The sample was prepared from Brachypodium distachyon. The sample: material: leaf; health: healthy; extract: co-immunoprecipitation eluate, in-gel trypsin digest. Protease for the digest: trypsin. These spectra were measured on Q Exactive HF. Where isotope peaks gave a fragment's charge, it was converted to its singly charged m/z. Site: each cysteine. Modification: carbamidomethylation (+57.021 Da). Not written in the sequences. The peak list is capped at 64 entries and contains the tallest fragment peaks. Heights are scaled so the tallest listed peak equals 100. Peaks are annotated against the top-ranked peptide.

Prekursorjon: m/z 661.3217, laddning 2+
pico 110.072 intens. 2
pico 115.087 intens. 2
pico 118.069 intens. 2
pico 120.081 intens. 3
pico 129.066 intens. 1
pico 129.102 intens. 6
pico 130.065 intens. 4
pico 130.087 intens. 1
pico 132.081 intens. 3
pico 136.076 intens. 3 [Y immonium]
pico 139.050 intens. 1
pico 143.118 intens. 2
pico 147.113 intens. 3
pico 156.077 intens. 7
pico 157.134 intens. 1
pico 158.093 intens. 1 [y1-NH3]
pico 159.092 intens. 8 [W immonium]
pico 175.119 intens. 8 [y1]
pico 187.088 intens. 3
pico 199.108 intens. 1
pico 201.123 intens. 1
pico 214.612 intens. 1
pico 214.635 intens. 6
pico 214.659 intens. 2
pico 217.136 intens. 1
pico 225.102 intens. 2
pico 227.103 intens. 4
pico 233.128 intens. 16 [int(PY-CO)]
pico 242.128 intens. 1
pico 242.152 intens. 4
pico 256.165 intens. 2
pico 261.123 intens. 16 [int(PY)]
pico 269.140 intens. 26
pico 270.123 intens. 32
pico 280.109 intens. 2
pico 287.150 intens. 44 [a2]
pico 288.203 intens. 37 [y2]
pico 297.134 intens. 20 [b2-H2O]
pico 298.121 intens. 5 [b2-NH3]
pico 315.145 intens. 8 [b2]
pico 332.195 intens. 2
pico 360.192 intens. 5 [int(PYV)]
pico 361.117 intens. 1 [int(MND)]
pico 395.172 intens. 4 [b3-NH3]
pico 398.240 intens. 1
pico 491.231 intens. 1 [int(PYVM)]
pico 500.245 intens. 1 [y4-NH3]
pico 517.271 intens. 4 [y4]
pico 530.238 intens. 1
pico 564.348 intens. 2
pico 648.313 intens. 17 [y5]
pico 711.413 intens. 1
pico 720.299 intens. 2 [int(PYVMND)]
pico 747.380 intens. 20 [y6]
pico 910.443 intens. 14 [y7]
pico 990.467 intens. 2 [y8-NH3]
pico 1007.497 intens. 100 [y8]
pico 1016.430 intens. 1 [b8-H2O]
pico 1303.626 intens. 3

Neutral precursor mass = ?
Take the m/z, subtract 1.00728, multiply what remains by 2, and you get 1320.629 Da.

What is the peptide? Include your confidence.
QWPYVMNDLR, 99%

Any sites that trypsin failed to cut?
There are none.

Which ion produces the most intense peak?
What appears at m/z 1007.497 is y8, namely the last 8 residues (PYVMNDLR), charge 1+.

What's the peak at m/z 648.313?
The ion observed at m/z 648.313 is y5. It represents the last 5 residues (MNDLR), charge 1+.